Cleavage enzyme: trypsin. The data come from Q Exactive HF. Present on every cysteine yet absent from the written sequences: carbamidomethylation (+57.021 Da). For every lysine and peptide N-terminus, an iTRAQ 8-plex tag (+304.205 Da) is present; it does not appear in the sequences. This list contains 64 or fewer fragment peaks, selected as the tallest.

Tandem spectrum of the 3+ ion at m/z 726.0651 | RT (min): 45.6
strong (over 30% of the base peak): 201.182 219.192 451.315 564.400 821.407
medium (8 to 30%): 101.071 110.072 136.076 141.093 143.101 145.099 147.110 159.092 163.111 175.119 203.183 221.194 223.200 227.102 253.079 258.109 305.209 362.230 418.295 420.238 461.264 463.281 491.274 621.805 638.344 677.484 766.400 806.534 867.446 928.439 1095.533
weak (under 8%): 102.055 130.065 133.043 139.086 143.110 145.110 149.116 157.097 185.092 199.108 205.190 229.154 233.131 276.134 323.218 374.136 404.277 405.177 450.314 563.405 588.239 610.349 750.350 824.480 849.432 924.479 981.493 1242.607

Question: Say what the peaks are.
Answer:
101.071 Q immonium
102.055 E immonium
305.209 intact tag
405.177 int. FQE
420.238 b1
451.315 y1
463.281 a2
491.274 b2
564.400 y2
610.349 a3
638.344 b3
677.484 y3
766.400 b4
806.534 y4
849.432 b5-H2O
867.446 b5
924.479 b6
981.493 b7
1095.533 b8
1242.607 b9

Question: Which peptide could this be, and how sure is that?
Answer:
#1 DAFQTGGNFQEILK [confident]

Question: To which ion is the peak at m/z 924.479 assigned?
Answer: m/z 924.479 is b6: the first 6 residues (DAFQTG), charge 1+.